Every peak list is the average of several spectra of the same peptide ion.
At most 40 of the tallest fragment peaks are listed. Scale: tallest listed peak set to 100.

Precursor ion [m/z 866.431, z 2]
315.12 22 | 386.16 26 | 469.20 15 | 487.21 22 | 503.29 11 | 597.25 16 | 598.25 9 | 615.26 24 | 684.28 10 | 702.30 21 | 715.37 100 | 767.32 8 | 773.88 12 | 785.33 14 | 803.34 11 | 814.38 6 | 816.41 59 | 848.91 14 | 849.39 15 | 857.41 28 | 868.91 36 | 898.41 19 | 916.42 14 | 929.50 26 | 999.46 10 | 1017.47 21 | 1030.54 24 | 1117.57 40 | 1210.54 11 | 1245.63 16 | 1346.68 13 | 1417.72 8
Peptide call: NAEATQSTLTPDGWLK (0.99)
Mods: none
Ion assignments:
y4: 503.29
y6 +PD: 715.37
y7 +T: 816.41
y8 +L: 929.50
y9 +T: 1030.54
y10 +S: 1117.57
y11 +Q: 1245.63
y12 +T: 1346.68
y13 +A: 1417.72
y14(2+) +E: 773.88
b3 +NAE: 315.12
b4 +A: 386.16
b5 +T: 487.21
b6 +Q: 615.26
b7 +S: 702.30
b8 +T: 803.34
b9 +L: 916.42
b10 +T: 1017.47
b5-H2O: 469.20
b6-H2O: 597.25
b7-H2O: 684.28
b8-H2O: 785.33
b9-H2O: 898.41
b10-H2O: 999.46
p-H2O(2+): 857.41
b6-H2O M+1: 598.25

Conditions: Organism of origin: Zea mays. Fragmentation was carried out by CID.